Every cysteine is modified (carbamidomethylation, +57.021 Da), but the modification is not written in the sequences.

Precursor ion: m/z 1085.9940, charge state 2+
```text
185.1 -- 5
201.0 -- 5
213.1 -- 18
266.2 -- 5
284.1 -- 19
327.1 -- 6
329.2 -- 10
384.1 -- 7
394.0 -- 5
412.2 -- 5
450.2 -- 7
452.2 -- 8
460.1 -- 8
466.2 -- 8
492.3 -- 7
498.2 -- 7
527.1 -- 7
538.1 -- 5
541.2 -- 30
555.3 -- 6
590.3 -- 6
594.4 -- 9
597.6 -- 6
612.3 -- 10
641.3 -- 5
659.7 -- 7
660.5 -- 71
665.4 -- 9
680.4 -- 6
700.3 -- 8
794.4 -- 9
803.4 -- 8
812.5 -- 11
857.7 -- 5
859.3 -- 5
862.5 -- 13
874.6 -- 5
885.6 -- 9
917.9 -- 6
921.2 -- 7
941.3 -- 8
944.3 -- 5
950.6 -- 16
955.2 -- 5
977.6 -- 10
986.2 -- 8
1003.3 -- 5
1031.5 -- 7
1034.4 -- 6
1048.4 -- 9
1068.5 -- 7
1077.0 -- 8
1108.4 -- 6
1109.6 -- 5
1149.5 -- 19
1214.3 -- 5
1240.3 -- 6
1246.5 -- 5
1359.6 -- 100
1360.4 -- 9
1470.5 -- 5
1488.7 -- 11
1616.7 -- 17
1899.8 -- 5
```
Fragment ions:
329.2 y3
492.3 y4
660.5 y6
862.5 y8
977.6 y9
1048.4 y10
1149.5 y11
1359.6 y13
680.4 y13^2
1488.7 y14
1616.7 y16
1899.8 y19
950.6 y19^2
986.2 y20^2
201.0 b2
555.3 b6
612.3 b7
812.5 b9
1031.5 y10-17
466.2 b5-18
594.4 b7-18
665.4 b8-18
794.4 b9-18
527.1 a6
1077.0 parent-18^2
1360.4 y13 iso1
Best match: EAAPDAGAEPITADSDPAYSSK[+8.0142] (confident, 99%)
Modifications: a heavy SILAC label on K22
Chemical formula: C85[13C]6H139N21[15N]2O38
Intensity explained: 59%
Bonds covered: 13 of 21
Protein's organism: Homo sapiens
Stretches of unproven order: E1-A2, P4-A6, P10-I11, S15-D16, P17-A18, S20-K22

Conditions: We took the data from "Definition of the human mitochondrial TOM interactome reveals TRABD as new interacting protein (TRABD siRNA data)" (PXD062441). Organism(s): Homo sapiens. The peptides come from proteins digested with trypsin. MS2 spectra: HCD, acquired on Orbitrap Ascend. The fragment scans are low resolution (about ±0.5 m/z).